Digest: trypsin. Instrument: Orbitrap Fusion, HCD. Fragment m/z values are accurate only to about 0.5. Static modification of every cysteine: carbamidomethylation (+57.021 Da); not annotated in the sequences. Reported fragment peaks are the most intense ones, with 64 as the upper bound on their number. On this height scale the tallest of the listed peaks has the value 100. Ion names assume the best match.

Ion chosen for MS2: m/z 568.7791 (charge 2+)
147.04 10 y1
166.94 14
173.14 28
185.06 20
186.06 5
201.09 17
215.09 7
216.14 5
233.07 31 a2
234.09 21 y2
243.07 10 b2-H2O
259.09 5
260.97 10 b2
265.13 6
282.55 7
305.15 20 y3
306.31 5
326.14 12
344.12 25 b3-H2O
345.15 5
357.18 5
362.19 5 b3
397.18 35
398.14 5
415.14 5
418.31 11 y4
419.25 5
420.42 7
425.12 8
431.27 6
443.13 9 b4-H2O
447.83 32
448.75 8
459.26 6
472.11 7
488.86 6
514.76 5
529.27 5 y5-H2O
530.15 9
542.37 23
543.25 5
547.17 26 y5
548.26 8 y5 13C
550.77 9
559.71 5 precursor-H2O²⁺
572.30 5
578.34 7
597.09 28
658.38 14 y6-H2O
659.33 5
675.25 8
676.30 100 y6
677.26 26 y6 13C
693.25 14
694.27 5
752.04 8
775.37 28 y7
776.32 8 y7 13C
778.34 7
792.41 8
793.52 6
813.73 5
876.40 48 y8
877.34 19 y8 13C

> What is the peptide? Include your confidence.
EMTVEELASK
Confidence in the match: 0.99

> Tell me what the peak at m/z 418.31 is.
Peak m/z 418.31 -> y4: the last 4 residues (LASK), charge 1+.

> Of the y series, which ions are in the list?
y1, y2, y3, y4, y5, y6, y7 and y8.

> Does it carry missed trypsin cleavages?
Missed cleavages: none.